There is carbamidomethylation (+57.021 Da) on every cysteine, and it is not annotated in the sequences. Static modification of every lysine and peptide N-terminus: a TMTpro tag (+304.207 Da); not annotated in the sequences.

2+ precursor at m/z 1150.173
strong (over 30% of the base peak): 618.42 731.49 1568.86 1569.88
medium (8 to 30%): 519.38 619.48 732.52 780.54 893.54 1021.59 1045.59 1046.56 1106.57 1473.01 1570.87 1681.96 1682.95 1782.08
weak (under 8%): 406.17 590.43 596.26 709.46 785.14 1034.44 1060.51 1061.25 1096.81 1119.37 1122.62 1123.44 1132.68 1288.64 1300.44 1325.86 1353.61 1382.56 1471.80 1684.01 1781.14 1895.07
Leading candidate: TIVLPPLTDQTMIGNLLR
Certainty: probable
Molecular formula: C97[13C]7H180N24[15N]2O29S | Intensity explained: 53% | Bonds covered: 6 of 17 | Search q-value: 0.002 | Protein: Protein unc-13 homolog A (UNC13A, Q9UPW8) | Protein positions: 1389-1406 | Neutral mass: 2298.331 Da
Peak annotations:
| m/z | ion |
|---|---|
| 406.17 | b1 |
| 519.38 | b2 |
| 590.43 | a3 |
| 618.42 | b3 |
| 619.48 | b3 isotope |
| 731.49 | b4 |
| 732.52 | b4 isotope |
| 785.14 | y14++ |
| 1021.59 | b7-NH3 |
| 1045.59 | y9 |
| 1046.56 | y9 isotope |
| 1122.62 | b8-NH3 |
| 1123.44 | b8-NH3 isotope |
| 1471.80 | y13 |
| 1568.86 | y14 |
| 1681.96 | y15 |
| 1781.14 | y16 |

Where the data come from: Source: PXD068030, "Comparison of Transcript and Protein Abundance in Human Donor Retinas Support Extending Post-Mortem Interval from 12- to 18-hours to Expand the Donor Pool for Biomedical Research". The biological source of the sample is Homo sapiens. The sample: material: retina (macular punch inferior to fovea); mixed in multiplex: post-mortem interval 12 h and 18 h, 7 donors; fraction: high pH fraction 33% acetonitrile. Cleaved with trypsin. The instrument was Orbitrap Eclipse, and the fragmentation method was CID. Fragment masses are of low resolution, good to about 0.5 m/z.